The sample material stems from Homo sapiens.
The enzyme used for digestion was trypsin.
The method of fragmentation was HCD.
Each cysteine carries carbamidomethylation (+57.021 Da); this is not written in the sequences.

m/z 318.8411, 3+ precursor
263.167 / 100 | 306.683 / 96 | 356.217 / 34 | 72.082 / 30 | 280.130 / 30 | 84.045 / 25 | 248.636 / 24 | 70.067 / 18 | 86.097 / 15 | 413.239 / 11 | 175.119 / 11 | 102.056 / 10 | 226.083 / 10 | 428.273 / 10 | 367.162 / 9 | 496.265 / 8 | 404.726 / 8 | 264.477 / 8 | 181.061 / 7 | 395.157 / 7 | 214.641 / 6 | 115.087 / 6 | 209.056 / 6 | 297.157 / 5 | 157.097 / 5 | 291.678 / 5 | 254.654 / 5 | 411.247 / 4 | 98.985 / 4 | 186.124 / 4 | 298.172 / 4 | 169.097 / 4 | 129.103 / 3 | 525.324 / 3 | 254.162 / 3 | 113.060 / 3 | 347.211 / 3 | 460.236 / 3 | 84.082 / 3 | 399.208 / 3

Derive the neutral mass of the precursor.
Subtract 1.00728 from the m/z and multiply the result by 3: 953.501 Da.

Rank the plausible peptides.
{"ENVSPPRR": "99%"}

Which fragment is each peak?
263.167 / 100 y(4)++ | 306.683 / 96 y(5)++ | 356.217 / 34 y(6)++ | 72.082 / 30 imm(V) | 280.130 / 30 none | 84.045 / 25 imm(E-H2O) | 248.636 / 24 none | 70.067 / 18 imm(P) | 86.097 / 15 none | 413.239 / 11 y(7)++ | 175.119 / 11 y(1) | 102.056 / 10 a(1) | 226.083 / 10 b(2)-H2O | 428.273 / 10 y(3) | 367.162 / 9 none | 496.265 / 8 none | 404.726 / 8 y(7)-NH3++ | 264.477 / 8 none | 181.061 / 7 none | 395.157 / 7 none | 214.641 / 6 y(3)++ | 115.087 / 6 none | 209.056 / 6 none | 297.157 / 5 none | 157.097 / 5 none | 291.678 / 5 none | 254.654 / 5 y(4)-NH3++ | 411.247 / 4 y(3)-NH3 | 98.985 / 4 none | 186.124 / 4 none | 298.172 / 4 y(5)-NH3++ | 169.097 / 4 none | 129.103 / 3 none | 525.324 / 3 y(4) | 254.162 / 3 int. PR | 113.060 / 3 none | 347.211 / 3 y(6)-H2O++ | 460.236 / 3 none | 84.082 / 3 none | 399.208 / 3 none

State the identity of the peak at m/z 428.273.
Identity of m/z 428.273: y(3) - the last 3 residues (PRR), charge 1+.